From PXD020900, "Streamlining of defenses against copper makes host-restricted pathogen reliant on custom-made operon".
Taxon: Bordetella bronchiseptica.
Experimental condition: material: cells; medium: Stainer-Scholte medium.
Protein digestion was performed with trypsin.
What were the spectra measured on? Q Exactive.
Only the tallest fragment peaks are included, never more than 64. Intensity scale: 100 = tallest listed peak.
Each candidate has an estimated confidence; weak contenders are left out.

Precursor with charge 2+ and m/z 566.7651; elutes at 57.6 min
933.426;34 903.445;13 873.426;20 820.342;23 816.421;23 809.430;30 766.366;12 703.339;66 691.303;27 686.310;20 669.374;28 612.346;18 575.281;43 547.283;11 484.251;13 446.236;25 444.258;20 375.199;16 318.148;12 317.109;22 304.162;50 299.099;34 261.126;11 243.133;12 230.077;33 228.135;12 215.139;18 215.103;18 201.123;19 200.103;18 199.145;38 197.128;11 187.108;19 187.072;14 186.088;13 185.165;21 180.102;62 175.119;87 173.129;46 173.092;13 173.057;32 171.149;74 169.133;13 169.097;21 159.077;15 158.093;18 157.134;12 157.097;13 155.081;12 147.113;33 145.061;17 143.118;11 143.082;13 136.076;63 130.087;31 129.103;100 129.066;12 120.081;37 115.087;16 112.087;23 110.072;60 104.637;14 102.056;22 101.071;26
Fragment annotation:
- 175.119: y1 +R
- 304.162: y2 +E
- 375.199: y3 +A
- 446.236: y4 +A
- 575.281: y5 +E
- 703.339: y6 +Q
- 816.421: y7 +L
- 173.057: b2 +DG
- 230.077: b3 +G
- 317.109: b4 +S
- 158.093: y1-NH3
- 686.310: y6-NH3
- 299.099: b4-H2O
- 145.061: a2
- 101.071: immonium Q
- 102.056: immonium E
- 112.087: immonium R-NH3
Sequence: DGGSLQEAAER
Match confidence: secure, 99%
Modified residues: none | Elemental formula: C44H73N15O20 | Matched intensity: 33% | Bond coverage: 9 of 10 | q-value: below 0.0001 | Order not shown by the fragments: D1-G2